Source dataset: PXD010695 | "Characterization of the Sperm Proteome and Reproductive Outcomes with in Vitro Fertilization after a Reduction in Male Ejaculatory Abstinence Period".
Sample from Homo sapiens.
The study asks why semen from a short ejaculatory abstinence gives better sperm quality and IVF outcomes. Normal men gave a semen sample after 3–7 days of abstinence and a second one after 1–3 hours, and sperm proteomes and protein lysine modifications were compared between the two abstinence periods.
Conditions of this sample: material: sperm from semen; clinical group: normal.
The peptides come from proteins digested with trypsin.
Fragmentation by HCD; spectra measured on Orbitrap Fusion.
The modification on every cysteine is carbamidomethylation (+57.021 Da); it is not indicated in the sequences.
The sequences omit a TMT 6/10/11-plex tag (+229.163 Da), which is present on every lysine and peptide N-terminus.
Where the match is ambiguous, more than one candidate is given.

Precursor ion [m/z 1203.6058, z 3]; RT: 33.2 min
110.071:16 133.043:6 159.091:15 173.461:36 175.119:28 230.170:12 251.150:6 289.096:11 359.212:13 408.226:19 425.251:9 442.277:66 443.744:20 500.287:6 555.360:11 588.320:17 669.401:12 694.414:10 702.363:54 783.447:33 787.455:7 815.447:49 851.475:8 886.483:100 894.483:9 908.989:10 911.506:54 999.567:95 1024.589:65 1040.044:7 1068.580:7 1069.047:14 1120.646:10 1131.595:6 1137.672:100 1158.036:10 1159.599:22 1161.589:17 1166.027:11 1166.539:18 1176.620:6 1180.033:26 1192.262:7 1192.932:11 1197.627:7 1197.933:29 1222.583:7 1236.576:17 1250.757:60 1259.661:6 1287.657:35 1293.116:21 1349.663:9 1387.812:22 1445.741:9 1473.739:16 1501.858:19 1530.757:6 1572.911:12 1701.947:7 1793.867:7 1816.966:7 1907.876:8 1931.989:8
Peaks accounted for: 110.071 [immonium H]; 133.043 [immonium C(cam)]; 159.091 [immonium W]; 175.119 [y1]; 230.170 [tag ion]; 251.150 [internal HL]; 289.096 [internal CQ]; 359.212 [b1]; 425.251 [y4-NH3]; 442.277 [y4]; 555.360 [y5]; 588.320 [b4]; 669.401 [y6]; 694.414 [y12 2+]; 702.363 [b5]; 783.447 [y7]; 787.455 [a6]; 815.447 [b6]; 851.475 [y15 2+]; 886.483 [b7]; 894.483 [y8-NH3]; 908.989 [y16 2+]; 911.506 [y8]; 999.567 [b8]; 1024.589 [y9]; 1040.044 [y18 2+]; 1120.646 [y10-NH3]; 1131.595 [a9]; 1137.672 [y10]; 1159.599 [b9]; 1161.589 [y20 2+]; 1180.033 [b19 2+]; 1197.933 [p-NH3 3+]; 1236.576 [b20 2+]; 1250.757 [y11]; 1259.661 [a10]; 1287.657 [b10]; 1293.116 [b21 2+]; 1349.663 [b22 2+]; 1387.812 [y12]; 1445.741 [a11]; 1473.739 [b11]; 1501.858 [y13]; 1530.757 [b12]; 1572.911 [y14]; 1701.947 [y15]; 1816.966 [y16]; 1907.876 [b15]; 1931.989 [y17]
Interpretation: ETGANLAICQWGFDDEANHLLLQNNLPAVR, probability 99%
Chemical formula: C155[13C]4H247N44[15N]O49S | Theoretical neutral mass: 3607.8045 Da | Precursor error: -2.5 ppm | Intensity explained: 86% | Bond coverage: 25 of 29 | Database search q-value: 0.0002 | Observed mass: 3607.796 Da